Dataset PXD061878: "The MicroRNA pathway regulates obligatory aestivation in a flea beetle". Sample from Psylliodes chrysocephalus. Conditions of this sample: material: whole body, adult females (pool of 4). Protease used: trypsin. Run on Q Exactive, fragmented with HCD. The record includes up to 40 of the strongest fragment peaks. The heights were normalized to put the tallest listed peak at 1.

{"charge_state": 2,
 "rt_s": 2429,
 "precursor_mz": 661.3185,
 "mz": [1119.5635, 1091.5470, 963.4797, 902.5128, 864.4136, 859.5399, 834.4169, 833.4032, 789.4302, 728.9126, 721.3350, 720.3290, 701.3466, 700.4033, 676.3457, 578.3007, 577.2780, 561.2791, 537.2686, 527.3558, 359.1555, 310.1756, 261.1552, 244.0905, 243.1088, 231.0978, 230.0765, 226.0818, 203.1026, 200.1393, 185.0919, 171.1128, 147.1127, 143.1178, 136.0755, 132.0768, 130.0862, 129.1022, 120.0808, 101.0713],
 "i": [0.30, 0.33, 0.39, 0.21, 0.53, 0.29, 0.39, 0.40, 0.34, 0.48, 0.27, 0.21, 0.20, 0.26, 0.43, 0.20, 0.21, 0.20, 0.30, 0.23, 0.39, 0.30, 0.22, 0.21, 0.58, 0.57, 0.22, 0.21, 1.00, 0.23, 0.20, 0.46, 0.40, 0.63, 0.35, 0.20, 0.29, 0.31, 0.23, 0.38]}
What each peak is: Q immonium at 101.0713, y1-H2O at 129.1022, y1-NH3 at 130.0862, Y immonium at 136.0755, y1 at 147.1127, a2 at 203.1026, b2 at 231.0978, y2 at 310.1756, b3 at 359.1555, y8-H2O++ at 537.2686, y5 at 701.3466, y6 at 864.4136, y7 at 963.4797, y8 at 1091.5470
Ranking:
* TEQVYDYLYK	0.99
Modifications: none
Molecular formula: C62H88N12O20
Error: -1.0 ppm
Share of listed intensity explained: 42%
From protein: Ferrochelatase (PSYICH_LOCUS4228, A0A9P0G699)
Position in protein: 52-61
Neutral mass: 1320.622 Da